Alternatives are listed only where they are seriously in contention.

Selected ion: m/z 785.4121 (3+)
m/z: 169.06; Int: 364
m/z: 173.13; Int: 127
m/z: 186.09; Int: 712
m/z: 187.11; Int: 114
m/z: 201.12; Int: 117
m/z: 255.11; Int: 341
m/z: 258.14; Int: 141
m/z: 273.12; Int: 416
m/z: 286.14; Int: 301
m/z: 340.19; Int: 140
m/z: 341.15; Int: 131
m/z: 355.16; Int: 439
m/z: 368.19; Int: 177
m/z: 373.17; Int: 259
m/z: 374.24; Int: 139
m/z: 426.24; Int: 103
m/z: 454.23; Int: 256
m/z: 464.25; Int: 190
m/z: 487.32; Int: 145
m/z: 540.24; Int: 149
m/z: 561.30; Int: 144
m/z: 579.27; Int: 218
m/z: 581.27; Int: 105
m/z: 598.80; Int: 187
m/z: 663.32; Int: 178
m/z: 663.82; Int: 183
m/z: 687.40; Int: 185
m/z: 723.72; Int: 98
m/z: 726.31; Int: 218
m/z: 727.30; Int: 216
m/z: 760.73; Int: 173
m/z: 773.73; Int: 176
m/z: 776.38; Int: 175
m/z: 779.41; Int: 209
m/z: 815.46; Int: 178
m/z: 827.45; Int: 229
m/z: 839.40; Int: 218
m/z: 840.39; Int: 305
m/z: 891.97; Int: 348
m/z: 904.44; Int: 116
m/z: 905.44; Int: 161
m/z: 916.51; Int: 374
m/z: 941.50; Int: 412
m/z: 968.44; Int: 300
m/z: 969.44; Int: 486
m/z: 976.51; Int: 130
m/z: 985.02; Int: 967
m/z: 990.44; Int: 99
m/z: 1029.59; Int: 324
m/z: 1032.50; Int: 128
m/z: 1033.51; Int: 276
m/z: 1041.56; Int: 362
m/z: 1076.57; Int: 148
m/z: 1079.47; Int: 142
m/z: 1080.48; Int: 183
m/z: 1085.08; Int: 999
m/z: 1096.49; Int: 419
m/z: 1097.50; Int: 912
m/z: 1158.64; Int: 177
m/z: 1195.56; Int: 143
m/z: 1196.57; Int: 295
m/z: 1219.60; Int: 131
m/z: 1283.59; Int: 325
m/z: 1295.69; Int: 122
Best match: GQSLSVETKEHELTQAELNLK, near certain, 99%
Theoretical neutral mass: 2353.2125 Da
Error: +0.8 ppm
Bond coverage: 14 of 20
From protein: RNA polymerase-associated protein CTR9 (CTR9, P89105)
Species: Saccharomyces cerevisiae
Assigned peaks:
| m/z | ion |
|---|---|
| 1085.08 | y19(2+) |
| 985.02 | y17(2+) |
| 186.09 | b2 |
| 273.12 | b3 |
| 941.50 | y16(2+) |
| 916.51 | y8 |
| 169.06 | b2-NH3 |
| 1041.56 | y18(2+) |
| 891.97 | y15(2+) |
| 255.11 | b3-H2O |
| 1029.59 | y9 |
| 827.45 | y14(2+) |
| 779.41 | precursor-H2O(3+) |
| 598.80 | b11(2+) |
| 687.40 | y6 |
| 663.82 | b12(2+) iso1 |
| 815.46 | y7 |
| 663.32 | b12(2+) |
| 368.19 | b4-H2O |
| 1158.64 | y10 |
| 1076.57 | y19-NH3(2+) |
| 487.32 | y4 |
| 258.14 | KE internal |
| 374.24 | y3 |
| 976.51 | y17-NH3(2+) |
| 173.13 | SL-CO internal |
| 1295.69 | y11 |
| 201.12 | SL internal |
| 187.11 | SV internal |
| 723.72 | y19(3+) |

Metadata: Sample from Saccharomyces cerevisiae. The sample: treatment: anti-FLAG pull-down (bait Xrn1-FLAG); extract: SDS-PAGE in-gel tryptic digest. Proteins were subjected to digestion with trypsin. Fragmentation by HCD; spectra measured on Q Exactive.